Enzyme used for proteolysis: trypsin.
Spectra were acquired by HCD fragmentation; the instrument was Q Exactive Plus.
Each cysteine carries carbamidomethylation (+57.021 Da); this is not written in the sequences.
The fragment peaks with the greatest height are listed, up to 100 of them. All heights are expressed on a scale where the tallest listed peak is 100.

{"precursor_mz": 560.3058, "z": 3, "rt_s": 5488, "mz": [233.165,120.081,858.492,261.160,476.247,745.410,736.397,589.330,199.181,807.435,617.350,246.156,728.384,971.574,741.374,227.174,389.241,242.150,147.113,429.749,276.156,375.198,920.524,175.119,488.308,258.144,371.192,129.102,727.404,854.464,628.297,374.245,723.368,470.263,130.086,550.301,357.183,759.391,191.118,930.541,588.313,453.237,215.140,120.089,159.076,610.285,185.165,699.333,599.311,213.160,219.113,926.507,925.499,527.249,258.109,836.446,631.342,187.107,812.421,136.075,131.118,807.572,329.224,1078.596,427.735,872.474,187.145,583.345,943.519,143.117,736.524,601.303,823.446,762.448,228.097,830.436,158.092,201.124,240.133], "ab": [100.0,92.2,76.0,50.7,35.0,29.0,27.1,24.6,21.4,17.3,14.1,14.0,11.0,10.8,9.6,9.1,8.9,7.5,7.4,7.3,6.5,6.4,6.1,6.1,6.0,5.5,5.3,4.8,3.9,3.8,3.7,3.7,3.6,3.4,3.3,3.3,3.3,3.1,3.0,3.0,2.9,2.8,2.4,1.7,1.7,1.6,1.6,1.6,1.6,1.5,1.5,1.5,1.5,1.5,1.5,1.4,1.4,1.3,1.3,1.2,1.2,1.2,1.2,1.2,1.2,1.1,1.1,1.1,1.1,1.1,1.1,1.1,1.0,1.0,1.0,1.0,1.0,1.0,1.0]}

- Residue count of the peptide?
  It has 16 residues.

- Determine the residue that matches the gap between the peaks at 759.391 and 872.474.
  The difference is 113.083, which corresponds to leucine or isoleucine (L/I), residue mass 113.084.

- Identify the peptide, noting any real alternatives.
  ILTGSEGTLAFITEAR
Match confidence: very high, 99%

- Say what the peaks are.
  120.081: imm(F)
158.092: y1-NH3
175.119: y1
199.181: a2
227.174: b2
246.156: y2
357.183: y3-H2O
375.198: y3
476.247: y4
589.330: y5
736.397: y6
741.374: b8-H2O
759.391: b8
807.435: y7
854.464: b9-H2O
872.474: b9
920.524: y8
925.499: b10-H2O
926.507: b10-H2O isotope
1078.596: y10
Another precursor seems to contribute: FLLQEVLEK, 2+, precursor 559.83. Ions: y1 147.113, b2 261.160, y2 276.156, b3 374.245, y3 389.241, y4 488.308, y5 617.350, b5 631.342, y6 745.410, y7 858.492, y8 971.574